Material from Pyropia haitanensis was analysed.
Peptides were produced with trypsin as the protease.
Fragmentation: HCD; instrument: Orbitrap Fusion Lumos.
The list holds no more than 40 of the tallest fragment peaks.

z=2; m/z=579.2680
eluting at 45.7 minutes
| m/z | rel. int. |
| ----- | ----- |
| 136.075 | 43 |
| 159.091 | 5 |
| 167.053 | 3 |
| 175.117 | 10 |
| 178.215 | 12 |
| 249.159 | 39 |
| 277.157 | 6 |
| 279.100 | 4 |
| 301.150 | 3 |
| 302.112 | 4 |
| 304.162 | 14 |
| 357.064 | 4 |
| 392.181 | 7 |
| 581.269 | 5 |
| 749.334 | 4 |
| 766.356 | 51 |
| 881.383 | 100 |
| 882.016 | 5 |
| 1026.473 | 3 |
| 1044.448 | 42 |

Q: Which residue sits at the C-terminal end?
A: R = arginine.

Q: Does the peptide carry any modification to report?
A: Modifications to report: none.

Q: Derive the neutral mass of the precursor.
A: Mass (neutral) 1156.521 Da, computed as (m/z − 1.00728) × 2.

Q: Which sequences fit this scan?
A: IYDWFEER - 99%

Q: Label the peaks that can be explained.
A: immonium Y = 136.075; immonium W = 159.091; y1 = 175.117; a2 = 249.159; b2 = 277.157; internal YD = 279.100; y2 = 304.162; b3 = 392.181; y5-17 = 749.334; y5 = 766.356; y6 = 881.383; y7 = 1044.448